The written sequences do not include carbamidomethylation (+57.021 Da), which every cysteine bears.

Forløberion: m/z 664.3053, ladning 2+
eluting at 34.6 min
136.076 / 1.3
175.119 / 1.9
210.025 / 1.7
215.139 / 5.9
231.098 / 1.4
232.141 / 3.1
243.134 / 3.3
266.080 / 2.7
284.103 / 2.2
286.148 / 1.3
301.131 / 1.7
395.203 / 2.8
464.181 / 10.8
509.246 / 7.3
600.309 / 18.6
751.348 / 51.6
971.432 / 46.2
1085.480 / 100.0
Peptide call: LENGYNQNYGR
Assignment confidence: 99%
Mods: none
Chemical formula: C56H82N18O20
Share of listed intensity explained: 89%
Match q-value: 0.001
Observed mass: 1326.596 Da
Peptide ends: one end was not made by the enzyme
Residues the ladder does not order: L1-E2, G4-Y5, N6-Q7
Peak assignments:
m/z 136.076: Y immonium
m/z 175.119: y1+
m/z 215.139: a2+
m/z 232.141: y2+
m/z 243.134: b2+
m/z 395.203: y3+
m/z 464.181: int. ENGY
m/z 509.246: y4+
m/z 751.348: y6+
m/z 971.432: y8+
m/z 1085.480: y9+

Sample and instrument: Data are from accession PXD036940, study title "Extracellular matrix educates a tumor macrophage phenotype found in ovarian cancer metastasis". The sample is from Homo sapiens. The sample: clinical group: ovarian cancer metastasis; extract: ECM enrichment, urea solubilization, trypsin digest. The sample was digested using trypsin. Tandem mass spectra were obtained on Q Exactive.